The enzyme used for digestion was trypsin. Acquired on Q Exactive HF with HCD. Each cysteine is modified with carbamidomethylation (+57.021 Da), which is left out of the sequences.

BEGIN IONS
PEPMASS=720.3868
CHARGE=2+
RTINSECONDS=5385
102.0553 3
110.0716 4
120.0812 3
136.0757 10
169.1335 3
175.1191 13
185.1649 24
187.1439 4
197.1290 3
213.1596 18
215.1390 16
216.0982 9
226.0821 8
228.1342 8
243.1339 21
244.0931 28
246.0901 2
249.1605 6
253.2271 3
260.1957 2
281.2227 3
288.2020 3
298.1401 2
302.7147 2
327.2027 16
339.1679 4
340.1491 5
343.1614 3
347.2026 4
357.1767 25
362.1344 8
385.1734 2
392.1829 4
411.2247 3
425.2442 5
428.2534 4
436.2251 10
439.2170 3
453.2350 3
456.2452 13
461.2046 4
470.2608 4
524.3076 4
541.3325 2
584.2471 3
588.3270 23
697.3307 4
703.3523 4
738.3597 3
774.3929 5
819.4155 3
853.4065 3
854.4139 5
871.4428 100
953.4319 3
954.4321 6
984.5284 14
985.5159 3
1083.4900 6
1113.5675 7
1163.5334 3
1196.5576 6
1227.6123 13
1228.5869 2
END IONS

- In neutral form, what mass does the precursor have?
  The value is 1438.759 Da, the product of (m/z − 1.00728) and 2.

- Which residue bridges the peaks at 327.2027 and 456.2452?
  The interval measures 129.0425 and matches glutamate (E), residue mass 129.0426.

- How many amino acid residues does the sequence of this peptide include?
  Number of residues: 12.

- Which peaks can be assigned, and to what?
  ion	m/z
Imm-E	102.0553
Imm-H	110.0716
Imm-Y	136.0757
y1	175.1191
a2	185.1649
b2	213.1596
int EL-CO	215.1390
int NE-CO	216.0982
int NE-H2O	226.0821
int LN	228.1342
int EL	243.1339
int NE	244.0931
y2	288.2020
b3	327.2027
int LNE-H2O	339.1679
int LNE	357.1767
int ELPA	411.2247
a4	428.2534
y7^2+	436.2251
b4-NH3	439.2170
b4	456.2452
int LNEL	470.2608
int PADYH	584.2471
y4	588.3270
int PADYHL	697.3307
y5	703.3523
y6	774.3929
y7-NH3	854.4139
y7	871.4428
y8	984.5284
y9	1113.5675
y10	1227.6123

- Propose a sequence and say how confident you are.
  VLNELPADYHLR (confidence 0.99)

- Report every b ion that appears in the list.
  b2, b3 and b4.

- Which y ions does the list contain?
  y1, y2, y4, y5, y6, y7, y8, y9 and y10.

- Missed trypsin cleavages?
  No missed cleavages.